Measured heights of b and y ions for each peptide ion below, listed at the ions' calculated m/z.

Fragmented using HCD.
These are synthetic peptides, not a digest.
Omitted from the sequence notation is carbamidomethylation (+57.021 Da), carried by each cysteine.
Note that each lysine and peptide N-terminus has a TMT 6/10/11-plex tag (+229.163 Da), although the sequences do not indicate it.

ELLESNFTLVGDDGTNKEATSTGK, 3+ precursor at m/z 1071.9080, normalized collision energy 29
[
359.213	27 (b1)
376.276	20 (y1)
433.297	13 (y2)
472.297	20 (b2)
534.345	7 (y3)
585.381	27 (b3)
621.377	13 (y4)
697.406	7 (y9^2)
714.424	33 (b4)
722.425	13 (y5)
776.441	100 (y11^2)
793.462	20 (y6)
801.456	13 (b5)
833.954	47 (y12^2)
915.498	20 (b6)
919.978	40 (y14^2)
922.504	13 (y7)
969.513	20 (y15^2)
1026.055	13 (y16^2)
1062.567	27 (b7)
1076.578	20 (y17^2)
1146.610	13 (b17^2)
1150.113	13 (y18^2)
1163.615	13 (b8)
1207.134	7 (y19^2)
1211.131	13 (b18^2)
1246.650	7 (b19^2)
1250.650	20 (y20^2)
1276.699	13 (b9)
1315.172	13 (y21^2)
1371.714	13 (y22^2)
1375.767	20 (b10)
1547.815	13 (b12)
1662.842	20 (b13)
1838.950	7 (y14)
]

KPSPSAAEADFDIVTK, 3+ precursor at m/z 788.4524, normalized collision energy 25
[
294.218	8 (b1^2)
376.276	27 (y1)
386.260	6 (b3^2)
477.323	71 (y2)
513.821	14 (b6^2)
549.340	19 (b7^2)
576.392	70 (y3)
587.428	13 (b1)
613.861	53 (b8^2)
649.379	46 (b9^2)
689.476	30 (y4)
706.893	93 (b10^2)
771.513	2 (b3)
780.427	42 (b11^2)
796.922	2 (y13^2)
804.503	28 (y5)
837.941	100 (b12^2)
888.964	4 (y15^2)
894.483	49 (b13^2)
944.017	29 (b14^2)
951.571	12 (y6)
994.541	7 (b15^2)
1026.635	1 (b6)
1066.598	9 (y7)
1097.672	2 (b7)
1137.635	5 (y8)
1266.678	2 (y9)
]

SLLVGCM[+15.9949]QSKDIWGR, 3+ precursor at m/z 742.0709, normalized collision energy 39
[
175.119	43 (y1)
232.140	20 (y2)
317.202	56 (b1)
418.220	20 (y3)
430.286	74 (b2)
502.298	9 (y6^2)
531.304	100 (y4)
543.370	93 (b3)
545.814	9 (y7^2)
609.843	7 (y8^2)
642.439	44 (b4)
646.331	11 (y5)
699.460	22 (b5)
791.887	1 (y11^2)
847.455	6 (b11^2)
859.491	11 (b6)
1025.547	1 (b14^2)
1090.621	4 (y7)
]

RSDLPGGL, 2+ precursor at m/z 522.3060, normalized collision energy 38
[
132.102	28 (y1)
189.123	24 (y2)
246.145	6 (y3)
343.198	100 (y4)
351.211	20 (b4^2)
386.271	6 (b1)
399.737	14 (b5^2)
428.248	8 (b6^2)
456.282	22 (y5)
456.759	6 (b7^2)
473.303	4 (b2)
571.309	58 (y6)
588.330	76 (b3)
701.414	18 (b4)
855.489	2 (b6)
]

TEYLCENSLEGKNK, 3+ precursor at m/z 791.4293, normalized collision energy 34
[
331.218	29 (b1)
376.276	30 (y1)
424.292	6 (y3^2)
452.803	100 (y4^2)
460.260	58 (b2)
490.319	30 (y2)
517.324	28 (y5^2)
573.866	19 (y6^2)
617.382	27 (y7^2)
623.324	41 (b3)
674.403	35 (y8^2)
736.408	48 (b4)
738.925	18 (y9^2)
818.940	41 (y10^2)
847.577	4 (y3)
875.482	22 (y11^2)
896.439	18 (b5)
904.598	27 (y4)
941.985	16 (b12^2)
957.014	28 (y12^2)
999.006	13 (b13^2)
1021.535	21 (y13^2)
1025.481	20 (b6)
1033.641	22 (y5)
1139.524	9 (b7)
1146.725	5 (y6)
1226.556	7 (b8)
1233.757	4 (y7)
1339.640	4 (b9)
1347.800	3 (y8)
1468.683	6 (b10)
]

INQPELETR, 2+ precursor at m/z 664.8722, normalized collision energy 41
[
175.119	54 (y1)
276.167	100 (y2)
343.254	34 (b1)
405.209	6 (y3)
457.297	41 (b2)
518.293	24 (y4)
585.356	54 (b3)
647.336	2 (y5)
682.409	2 (b4)
744.389	19 (y6)
811.451	25 (b5)
872.447	4 (y7)
924.535	5 (b6)
986.490	15 (y8)
1053.578	4 (b7)
]